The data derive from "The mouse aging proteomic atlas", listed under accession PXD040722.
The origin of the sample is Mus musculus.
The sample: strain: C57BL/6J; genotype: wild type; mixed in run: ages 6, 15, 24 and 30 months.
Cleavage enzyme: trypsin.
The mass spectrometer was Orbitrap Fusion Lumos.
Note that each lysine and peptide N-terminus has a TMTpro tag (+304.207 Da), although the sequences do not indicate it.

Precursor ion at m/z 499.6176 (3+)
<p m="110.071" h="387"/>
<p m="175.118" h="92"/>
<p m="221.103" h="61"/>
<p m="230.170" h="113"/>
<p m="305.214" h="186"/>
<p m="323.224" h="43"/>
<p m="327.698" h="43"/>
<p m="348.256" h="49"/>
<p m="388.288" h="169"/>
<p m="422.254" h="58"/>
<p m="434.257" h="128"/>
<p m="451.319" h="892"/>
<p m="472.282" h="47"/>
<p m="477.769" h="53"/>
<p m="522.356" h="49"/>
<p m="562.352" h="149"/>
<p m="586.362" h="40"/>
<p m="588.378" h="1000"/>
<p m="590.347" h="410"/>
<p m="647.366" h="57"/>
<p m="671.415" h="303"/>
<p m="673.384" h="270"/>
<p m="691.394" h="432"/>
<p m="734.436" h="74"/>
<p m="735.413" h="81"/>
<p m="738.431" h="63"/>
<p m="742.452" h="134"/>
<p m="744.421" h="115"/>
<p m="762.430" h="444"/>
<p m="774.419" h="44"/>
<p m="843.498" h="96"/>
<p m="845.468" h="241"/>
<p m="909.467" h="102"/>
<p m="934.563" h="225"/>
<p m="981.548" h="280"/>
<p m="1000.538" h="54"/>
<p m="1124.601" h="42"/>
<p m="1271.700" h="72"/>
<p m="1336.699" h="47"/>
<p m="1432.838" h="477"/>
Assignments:
451.319	y1 +K
588.378	y2 +H
735.413	y3 +M(+15.99)
434.257	b1 +E
590.347	b3 +GV
691.394	b4 +T
762.430	b5 +A
909.467	b6 +M(+15.99)
671.415	y3-CH4SO
742.452	y4-CH4SO
843.498	y5-CH4SO
673.384	b4-H2O
744.421	b5-H2O
845.468	b6-CH4SO
562.352	a3
734.436	a5
110.071	Imm-H
305.214	tag ion
Sequence: EGVTAM(+15.99)HK
Probability correct: 99%
Elemental formula: C52[13C]14H111N13[15N]4O19S; Bonds covered: 6 of 7; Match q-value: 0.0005; Source protein: ATPase family AAA domain-containing protein 3A (Atad3a, Q925I1); Protein positions: 386-393; Organism: Mus musculus; Precursor neutral mass: 1495.831 Da